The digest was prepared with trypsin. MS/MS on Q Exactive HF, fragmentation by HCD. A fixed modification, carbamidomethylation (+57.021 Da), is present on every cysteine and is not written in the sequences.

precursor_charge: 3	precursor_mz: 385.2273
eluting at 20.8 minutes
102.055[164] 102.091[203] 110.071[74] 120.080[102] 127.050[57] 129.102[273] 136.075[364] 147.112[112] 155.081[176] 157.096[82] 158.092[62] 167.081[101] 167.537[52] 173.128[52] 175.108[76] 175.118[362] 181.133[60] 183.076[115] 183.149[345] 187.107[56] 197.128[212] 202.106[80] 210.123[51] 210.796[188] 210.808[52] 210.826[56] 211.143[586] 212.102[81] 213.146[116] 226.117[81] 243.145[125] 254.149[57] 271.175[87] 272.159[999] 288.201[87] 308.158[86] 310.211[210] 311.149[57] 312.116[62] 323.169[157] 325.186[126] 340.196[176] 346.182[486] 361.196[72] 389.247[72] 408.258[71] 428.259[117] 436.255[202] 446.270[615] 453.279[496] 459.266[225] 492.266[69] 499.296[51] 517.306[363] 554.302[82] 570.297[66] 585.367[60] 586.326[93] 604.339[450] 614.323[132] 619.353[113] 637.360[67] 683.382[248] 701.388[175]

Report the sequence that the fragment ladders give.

Neutral mass 1152.660 Da (precursor m/z 385.2273, 3+).

y series, C-terminal residue first, counted from water plus a proton (19.018):
y1 175.118: +156.100 = R
y2 288.201: +113.083 = L/I
y3 389.247: +101.046 = T
y4 446.270: +57.023 = G
y5 517.306: +71.036 = A
y6 604.339: +87.033 = S
y7 701.388: +97.049 = P
From the final y ion to the full peptide (MH+): 452.28 = an unassigned stretch

The b series is read from the N-terminus and starts from a proton (1.007):
b2 243.145: +242.138 = a gap that could be E + L/I, or K + N
b3 340.196: +97.051 = P
b4 453.279: +113.083 = L/I
b6 637.360: +184.081 = a gap that could be P + S

These steps get as far as <gap 242.138>PLPSAGTLR, leaving the gaps open. Any L could be I.

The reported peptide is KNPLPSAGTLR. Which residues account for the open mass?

KN accounts for the 242.138 gap (calc. 242.138).
Total: 1152.662 Da calculated, 1152.660 Da from the precursor.

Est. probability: 0.99
Labelled peaks:
| m/z | ion |
|---|---|
| 175.118 | y1 |
| 288.201 | y2 |
| 389.247 | y3 |
| 446.270 | y4 |
| 517.306 | y5 |
| 604.339 | y6 |
| 701.388 | y7 |
| 243.145 | b2 |
| 340.196 | b3 |
| 453.279 | b4 |
| 637.360 | b6 |
| 158.092 | y1-17 |
| 271.175 | y2-17 |
| 428.259 | y4-18 |
| 499.296 | y5-18 |
| 586.326 | y6-18 |
| 683.382 | y7-18 |
| 226.117 | b2-17 |
| 323.169 | b3-17 |
| 436.255 | b4-17 |
| 619.353 | b6-18 |
| 254.149 | int. GTL-18 |
| 272.159 | int. GTL |
| 325.186 | int. NPL |